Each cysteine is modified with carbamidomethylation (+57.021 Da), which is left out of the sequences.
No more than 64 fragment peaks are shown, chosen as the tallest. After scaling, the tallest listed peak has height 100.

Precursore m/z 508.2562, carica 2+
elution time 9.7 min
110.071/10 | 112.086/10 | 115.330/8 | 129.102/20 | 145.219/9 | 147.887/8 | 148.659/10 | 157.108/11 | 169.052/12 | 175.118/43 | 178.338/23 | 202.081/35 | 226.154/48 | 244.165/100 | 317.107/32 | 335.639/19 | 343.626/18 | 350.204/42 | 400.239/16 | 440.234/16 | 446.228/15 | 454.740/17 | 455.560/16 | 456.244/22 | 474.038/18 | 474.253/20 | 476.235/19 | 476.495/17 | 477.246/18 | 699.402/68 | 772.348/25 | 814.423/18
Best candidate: SNDPKTEPK
Match confidence: secure, 98%
PTMs: none
Molecular formula: C42H70N12O17
Calculated monoisotopic mass: 1014.4982 Da
Explained intensity: 56%
Bonds covered: 4 of 8
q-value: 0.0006
Protein match: Late cornified envelope-like proline-rich protein 1 (LELP1, Q5T871)
Position in protein: 9-17
Precursor neutral mass: 1014.498 Da
Ion assignments:
244.165  y2
699.402  y6
226.154  y2-H2O
350.204  y6^2
202.081  b2
317.107  b3
772.348  b7
456.244  y4-H2O
129.102  y1-H2O
474.253  y4
814.423  y7

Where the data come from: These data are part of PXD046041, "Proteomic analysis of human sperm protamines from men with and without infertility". Derived from Homo sapiens. The sample: material: sperm; extract: acid-extracted protamines, gel bands of protamine 1 and 2. Digestion: trypsin. Recorded on Orbitrap Fusion Lumos.